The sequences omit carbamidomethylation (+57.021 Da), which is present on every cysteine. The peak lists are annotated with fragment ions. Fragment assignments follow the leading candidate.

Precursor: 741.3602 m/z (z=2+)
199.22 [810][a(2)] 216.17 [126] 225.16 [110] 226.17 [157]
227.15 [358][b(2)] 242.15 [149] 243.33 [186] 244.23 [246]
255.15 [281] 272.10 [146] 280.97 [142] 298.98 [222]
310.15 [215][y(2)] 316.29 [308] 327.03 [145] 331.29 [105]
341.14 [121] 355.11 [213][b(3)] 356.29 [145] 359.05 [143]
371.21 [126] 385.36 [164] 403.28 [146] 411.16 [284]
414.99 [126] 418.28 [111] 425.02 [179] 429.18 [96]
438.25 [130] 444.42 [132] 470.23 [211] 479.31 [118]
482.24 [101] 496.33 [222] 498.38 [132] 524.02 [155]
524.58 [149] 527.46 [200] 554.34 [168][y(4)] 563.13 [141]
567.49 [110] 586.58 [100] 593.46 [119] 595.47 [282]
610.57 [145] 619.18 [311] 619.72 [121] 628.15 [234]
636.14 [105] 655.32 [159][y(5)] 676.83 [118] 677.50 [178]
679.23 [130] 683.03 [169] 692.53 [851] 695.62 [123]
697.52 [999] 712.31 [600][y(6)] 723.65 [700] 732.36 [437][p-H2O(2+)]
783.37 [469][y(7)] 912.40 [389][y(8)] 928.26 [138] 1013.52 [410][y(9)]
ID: IIQNTEAGTEDYK, 0.99
Modified residues: none
Chemical formula: C63H100N16O25
Mass error: +0.9 ppm
Bond coverage: 9 of 12
Protein match: Rho guanine nucleotide exchange factor 18 (Arhgef18, Q6P9R4)
Residues: 651-663
Taxon: Mus musculus

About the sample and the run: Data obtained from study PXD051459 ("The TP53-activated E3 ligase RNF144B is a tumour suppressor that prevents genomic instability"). The sample material stems from Mus musculus. The sample: material: oncogene-expressing (E1A, HRas G12V) mouse embryonic fibroblasts; genotype: Rnf144b knockdown (shRNA); medium: DMEM with 10% FBS. Proteins were proteolysed with trypsin. The spectra come from Orbitrap Eclipse, and fragmentation was by HCD. Expect fragment mass errors of up to 0.5 m/z.